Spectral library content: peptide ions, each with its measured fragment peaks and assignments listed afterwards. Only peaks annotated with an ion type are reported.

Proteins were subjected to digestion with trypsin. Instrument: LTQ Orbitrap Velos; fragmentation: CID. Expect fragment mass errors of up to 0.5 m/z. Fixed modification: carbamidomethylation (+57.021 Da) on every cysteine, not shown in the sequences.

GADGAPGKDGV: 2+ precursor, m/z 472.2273
(244.06 859) = b3 / (283.15 308) = b4-H2O / (286.69 472) = y6^2+ / (301.13 363) = b4 / (344.13 642) = a5
(354.15 1215) = b5-H2O / (372.13 3384) = b5 / (373.19 267) = b5 13C / (408.30 1652) = y9^2+ / (443.89 219) = y10^2+
(554.27 554) = y6-H2O / (572.32 10000) = y6 / (573.30 2029) = y6 13C / (643.38 552) = y7 / (644.34 169) = y7 13C
(654.41 219) = b8 / (700.39 332) = y8 / (815.47 551) = y9 / (826.37 231) = b10
Probability: 0.99

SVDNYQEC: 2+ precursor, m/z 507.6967
(179.00 3406) = y1 / (308.04 5137) = y2 / (416.11 3127) = b4 / (436.09 10000) = y3 / (561.22 2722) = b5-H2O
(562.22 4597) = b5-NH3 / (579.24 8174) = b5 / (580.21 1223) = b5 13C / (599.20 4985) = y4 / (689.24 1373) = b6-H2O
(707.30 6240) = b6 / (811.24 1317) = y6-NH3 / (818.40 1194) = b7-H2O / (819.31 3081) = b7-NH3 / (828.25 1525) = y6
(836.38 4504) = b7
Probability: 0.99

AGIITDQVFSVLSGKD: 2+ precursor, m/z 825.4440
(319.15 2030) = y3 / (406.20 5327) = y4 / (519.31 6587) = y5 / (520.30 1418) = y5 13C / (571.41 1073) = b6
(618.42 2703) = y6 / (681.39 1216) = b7-H2O / (696.13 1273) = y13-H2O^2+ / (699.44 3340) = b7 / (705.28 10000) = y13^2+ or y7
(798.59 2822) = b8 / (852.53 9512) = y8 / (853.53 3643) = y8 13C / (945.57 3733) = b9 / (946.70 1625) = b9 13C
(951.58 3464) = y9 / (1079.74 2639) = y10 / (1080.65 1829) = y10 13C / (1113.74 3530) = b11-H2O / (1131.76 2438) = b11
(1194.68 4248) = y11 / (1195.73 1985) = y11 13C / (1226.73 1260) = b12-H2O / (1244.82 3540) = b12 / (1245.84 2244) = b12 13C
(1295.72 8389) = y12 / (1296.77 5244) = y12 13C / (1313.71 1098) = b13-H2O / (1331.86 1678) = b13 / (1408.93 1880) = y13
Probability: 0.99

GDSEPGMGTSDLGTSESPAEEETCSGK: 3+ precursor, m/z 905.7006
(371.05 909) = b4-H2O / (389.13 594) = b4 / (451.17 517) = y4 / (552.34 519) = y5 / (554.38 2590) = y10^2+
(597.90 1952) = y11^2+ / (674.26 1348) = b7 / (681.29 614) = y6 / (705.87 975) = y13^2+ / (784.81 1364) = y15^2+
(810.32 1617) = y7 / (832.48 1307) = b9 or y16-H2O^2+ / (841.47 869) = y16^2+ / (939.41 1310) = y8 / (942.38 933) = y18^2+
(1010.44 618) = y9 / (1021.51 3770) = y20^2+ / (1107.40 3303) = y10 / (1108.44 1166) = y10 13C / (1115.45 672) = y22^2+
(1147.48 782) = b12 / (1155.17 3123) = y23-H2O^2+ / (1164.19 10000) = y23^2+ / (1194.55 1548) = y11 / (1195.57 640) = y11 13C
(1551.66 862) = y15-NH3 / (1608.57 515) = b17
Probability: 0.99